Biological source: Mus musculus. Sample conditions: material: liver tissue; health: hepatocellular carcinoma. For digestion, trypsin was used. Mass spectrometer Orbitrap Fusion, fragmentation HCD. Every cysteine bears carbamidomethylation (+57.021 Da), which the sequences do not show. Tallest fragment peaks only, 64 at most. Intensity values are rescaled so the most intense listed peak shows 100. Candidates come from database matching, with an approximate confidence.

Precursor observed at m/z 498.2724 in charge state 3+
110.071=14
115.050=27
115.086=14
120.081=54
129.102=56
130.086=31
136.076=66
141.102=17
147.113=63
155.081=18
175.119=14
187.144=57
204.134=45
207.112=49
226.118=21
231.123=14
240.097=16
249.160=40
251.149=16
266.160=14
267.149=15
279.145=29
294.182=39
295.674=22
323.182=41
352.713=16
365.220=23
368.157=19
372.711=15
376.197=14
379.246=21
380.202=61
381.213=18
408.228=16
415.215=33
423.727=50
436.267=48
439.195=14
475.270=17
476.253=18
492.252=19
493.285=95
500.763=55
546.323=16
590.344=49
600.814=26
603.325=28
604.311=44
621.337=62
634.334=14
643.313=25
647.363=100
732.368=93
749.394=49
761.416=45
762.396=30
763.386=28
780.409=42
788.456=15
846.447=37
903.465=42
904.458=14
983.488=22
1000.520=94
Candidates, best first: {"K[+114.0429]HLPGPQQQAFK": "near certain"}
Molecular formula: C67H105N21O18; Precursor mass error: +0.5 ppm; Explained intensity: 58%; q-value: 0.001; Neutral mass: 1491.795 Da; Cleavage: one end was not made by the enzyme; Stretches of unproven order: K1-H2
Fragment assignments: [(110.071, "imm(H)"), (120.081, "imm(F)"), (129.102, "y1-H2O+"), (130.086, "y1-NH3+"), (147.113, "y1+"), (155.081, "int PG"), (226.118, "int PQ"), (251.149, "int HL"), (294.182, "y2+"), (295.674, "b4++"), (365.220, "y3+"), (372.711, "b6++"), (380.202, "b2+"), (415.215, "y7-NH3++"), (423.727, "y7++"), (475.270, "b3-H2O+"), (476.253, "b3-NH3+"), (492.252, "b8-NH3++"), (493.285, "b3+"), (500.763, "b8++"), (590.344, "b4+"), (604.311, "y5-NH3+"), (621.337, "y5+"), (647.363, "b5+"), (732.368, "y6-NH3+"), (749.394, "y6+"), (846.447, "y7+"), (903.465, "y8+"), (1000.520, "b8+")]